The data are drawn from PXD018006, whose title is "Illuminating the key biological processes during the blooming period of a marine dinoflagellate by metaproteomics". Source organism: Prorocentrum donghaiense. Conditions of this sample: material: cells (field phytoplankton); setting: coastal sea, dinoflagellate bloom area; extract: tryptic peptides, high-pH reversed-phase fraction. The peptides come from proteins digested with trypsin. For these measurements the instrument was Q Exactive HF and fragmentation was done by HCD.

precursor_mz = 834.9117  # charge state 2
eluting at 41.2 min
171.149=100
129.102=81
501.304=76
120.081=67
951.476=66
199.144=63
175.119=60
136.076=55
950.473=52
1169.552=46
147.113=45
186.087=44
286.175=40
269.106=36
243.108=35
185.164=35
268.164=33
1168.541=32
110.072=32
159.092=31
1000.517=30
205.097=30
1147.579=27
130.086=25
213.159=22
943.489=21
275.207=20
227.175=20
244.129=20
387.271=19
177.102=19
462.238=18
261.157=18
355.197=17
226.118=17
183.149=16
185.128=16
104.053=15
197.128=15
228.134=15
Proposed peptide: GFLGM[Oxidation]FGPVMDPEKK
ID confidence: 0.99
Calculated monoisotopic mass: 1667.8051 Da
Precursor error: +2.2 ppm
Share of listed intensity explained: 33%
Bond coverage: 7 of 14
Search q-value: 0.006
Precursor neutral mass: 1667.809 Da
Residues whose order the peaks leave open: G1-F2, L3-M5, P8-D11, P12-E13
Assignments:
171.149=100 "?"
129.102=81 "y(1)-H2O"
501.304=76 "y(4)"
120.081=67 "immonium F"
951.476=66 "?"
199.144=63 "?"
175.119=60 "?"
136.076=55 "?"
950.473=52 "?"
1169.552=46 "?"
147.113=45 "y(1)"
186.087=44 "?"
286.175=40 "?"
269.106=36 "?"
243.108=35 "?"
185.164=35 "?"
268.164=33 "?"
1168.541=32 "?"
110.072=32 "?"
159.092=31 "?"
1000.517=30 "y(9)"
205.097=30 "b(2)"
1147.579=27 "y(10)"
130.086=25 "y(1)-NH3"
213.159=22 "?"
943.489=21 "y(8)"
275.207=20 "y(2)"
227.175=20 "?"
244.129=20 "?"
387.271=19 "?"
177.102=19 "a(2)"
462.238=18 "?"
261.157=18 "?"
355.197=17 "internal PEK"
226.118=17 "?"
183.149=16 "?"
185.128=16 "?"
104.053=15 "immonium M"
197.128=15 "?"
228.134=15 "?"